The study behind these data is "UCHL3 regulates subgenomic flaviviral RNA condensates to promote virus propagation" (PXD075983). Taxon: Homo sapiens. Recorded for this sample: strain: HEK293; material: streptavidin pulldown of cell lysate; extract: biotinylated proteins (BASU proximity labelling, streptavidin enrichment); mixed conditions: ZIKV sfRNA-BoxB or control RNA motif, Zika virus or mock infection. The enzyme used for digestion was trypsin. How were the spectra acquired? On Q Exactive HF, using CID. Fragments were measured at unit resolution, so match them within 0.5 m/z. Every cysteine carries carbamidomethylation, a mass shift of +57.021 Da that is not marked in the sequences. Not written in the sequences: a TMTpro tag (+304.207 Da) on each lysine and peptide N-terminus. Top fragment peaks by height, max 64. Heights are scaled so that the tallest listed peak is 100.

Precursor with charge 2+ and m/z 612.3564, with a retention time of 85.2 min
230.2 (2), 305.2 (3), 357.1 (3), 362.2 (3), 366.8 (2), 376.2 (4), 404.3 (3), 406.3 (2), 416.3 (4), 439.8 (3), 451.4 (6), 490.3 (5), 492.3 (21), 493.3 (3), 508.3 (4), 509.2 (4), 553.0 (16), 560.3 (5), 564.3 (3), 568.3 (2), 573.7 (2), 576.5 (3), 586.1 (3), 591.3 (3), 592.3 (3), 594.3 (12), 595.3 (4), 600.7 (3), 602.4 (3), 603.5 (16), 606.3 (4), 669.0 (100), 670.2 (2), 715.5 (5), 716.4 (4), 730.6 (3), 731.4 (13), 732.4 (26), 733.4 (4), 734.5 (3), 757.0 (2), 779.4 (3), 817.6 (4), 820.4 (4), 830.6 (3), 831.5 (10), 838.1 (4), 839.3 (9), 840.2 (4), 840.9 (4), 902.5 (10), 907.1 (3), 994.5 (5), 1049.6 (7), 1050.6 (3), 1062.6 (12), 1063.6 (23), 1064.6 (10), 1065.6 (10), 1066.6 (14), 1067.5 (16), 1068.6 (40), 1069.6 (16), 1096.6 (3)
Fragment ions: y2-NH3 305.2, b1 362.2, y3-NH3 376.2, b2 490.3, y4 492.3, y4 isotope 493.3, precursor-H2O++ 603.5, b4 732.4, b4 isotope 733.4, b5 831.5, b6 902.5, b7 1049.6, b7 isotope 1050.6
Candidates, best first: {"GQIEVAFR": "confident"}
Error: -1.0 ppm
Explained intensity: 22%
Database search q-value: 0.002
Source protein: Histidine ammonia-lyase (HAL, P42357)
Species: Homo sapiens
Precursor neutral mass: 1222.698 Da
Stretches of unproven order: I3-E4